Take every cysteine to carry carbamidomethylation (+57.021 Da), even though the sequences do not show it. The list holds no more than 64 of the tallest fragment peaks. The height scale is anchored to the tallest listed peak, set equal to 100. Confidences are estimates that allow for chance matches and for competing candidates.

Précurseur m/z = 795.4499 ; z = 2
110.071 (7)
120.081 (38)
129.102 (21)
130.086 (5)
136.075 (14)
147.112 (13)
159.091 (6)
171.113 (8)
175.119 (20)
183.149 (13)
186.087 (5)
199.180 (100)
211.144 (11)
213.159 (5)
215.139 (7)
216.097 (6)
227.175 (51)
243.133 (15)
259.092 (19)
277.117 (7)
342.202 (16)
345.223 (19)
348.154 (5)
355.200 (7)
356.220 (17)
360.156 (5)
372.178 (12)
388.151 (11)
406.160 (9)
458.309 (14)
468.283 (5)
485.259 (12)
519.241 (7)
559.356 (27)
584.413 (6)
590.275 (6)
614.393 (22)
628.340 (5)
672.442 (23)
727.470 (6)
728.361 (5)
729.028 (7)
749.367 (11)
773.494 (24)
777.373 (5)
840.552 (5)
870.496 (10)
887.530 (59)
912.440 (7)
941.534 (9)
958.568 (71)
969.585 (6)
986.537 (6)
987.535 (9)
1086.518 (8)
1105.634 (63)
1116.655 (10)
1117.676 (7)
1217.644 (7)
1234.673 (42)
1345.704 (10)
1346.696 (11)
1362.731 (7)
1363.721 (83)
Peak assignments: 120.08 imm(F), 171.11 internal LG, 175.12 y1, 186.09 internal AN, 199.18 a2, 215.14 internal TL, 216.10 internal NT, 227.18 b2, 243.13 internal IE, 259.09 internal EE, 277.12 internal EF, 345.22 y3, 348.15 internal EFA, 356.22 b3, 372.18 internal IEE, 388.15 internal EEF-H2O, 406.16 internal EEF, 458.31 y4, 485.26 b4, 559.36 y5, 672.44 y6, 773.49 y7, 870.50 y8-NH3, 887.53 y8, 941.53 y9-NH3, 958.57 y9, 1105.63 y10, 1217.64 y11-NH3, 1234.67 y11, 1345.70 y12-H2O, 1346.70 y12-NH3, 1363.72 y12
Shortlist:
1) IIEEFANTLTLGLR	secure, 99%
Precursor error: +1.8 ppm
Share of listed intensity explained: 75%
Cleavages seen: 11 of 13
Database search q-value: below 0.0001
From protein: ATP synthase subunit a (atpB, A0ABN3ZEI7)
Residues: 156-169
Protein's organism: Bacillus atrophaeus
Order not fixed by the main ion series: G12-L13

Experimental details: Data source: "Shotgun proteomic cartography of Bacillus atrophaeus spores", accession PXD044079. Taxon: Bacillus atrophaeus ATCC 9372. Protease used: trypsin. MS instrument: Q Exactive HF.